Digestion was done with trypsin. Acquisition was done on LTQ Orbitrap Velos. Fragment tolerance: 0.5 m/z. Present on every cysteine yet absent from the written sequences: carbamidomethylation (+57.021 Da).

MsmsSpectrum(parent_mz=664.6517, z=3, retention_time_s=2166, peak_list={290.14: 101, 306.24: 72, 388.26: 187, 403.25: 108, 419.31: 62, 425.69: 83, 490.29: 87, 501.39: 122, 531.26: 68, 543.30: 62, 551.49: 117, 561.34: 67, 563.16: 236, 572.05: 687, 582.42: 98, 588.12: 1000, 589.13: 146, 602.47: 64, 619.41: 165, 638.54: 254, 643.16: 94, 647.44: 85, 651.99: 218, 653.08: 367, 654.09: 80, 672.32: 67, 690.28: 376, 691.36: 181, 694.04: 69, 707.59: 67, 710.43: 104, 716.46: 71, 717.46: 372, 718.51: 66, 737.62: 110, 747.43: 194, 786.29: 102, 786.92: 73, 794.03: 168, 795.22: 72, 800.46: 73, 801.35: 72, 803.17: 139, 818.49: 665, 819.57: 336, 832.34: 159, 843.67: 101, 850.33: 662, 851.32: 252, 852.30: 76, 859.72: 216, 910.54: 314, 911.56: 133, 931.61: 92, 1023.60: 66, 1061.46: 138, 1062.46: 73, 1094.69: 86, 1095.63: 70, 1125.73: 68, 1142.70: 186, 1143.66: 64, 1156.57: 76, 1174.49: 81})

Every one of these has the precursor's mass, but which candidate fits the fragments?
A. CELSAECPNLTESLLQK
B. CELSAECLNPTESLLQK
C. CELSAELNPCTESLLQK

Option A.

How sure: secure, 99%
Explained peaks: 290.14 b2; 388.26 y3; 403.25 b3; 425.69 b7++; 490.29 b4; 501.39 y4; 531.26 b9++; 543.30 b5-H2O; 561.34 b5; 572.05 y10++; 588.12 b10++; 638.54 b11++; 651.99 y11++; 672.32 b6-H2O; 690.28 b6; 691.36 b6 isotope; 694.04 b12-H2O++; 716.46 y12++; 717.46 y6; 718.51 y6 isotope; 794.03 b14-H2O++; 800.46 y7-H2O; 803.17 b14++; 818.49 y7; 819.57 y7 isotope; 832.34 b7-H2O; 850.33 b7; 851.32 b7 isotope; 859.72 b15++; 931.61 y8; 1061.46 b9; 1062.46 b9 isotope; 1125.73 y10-NH3; 1142.70 y10; 1143.66 y10 isotope; 1156.57 b10-H2O; 1174.49 b10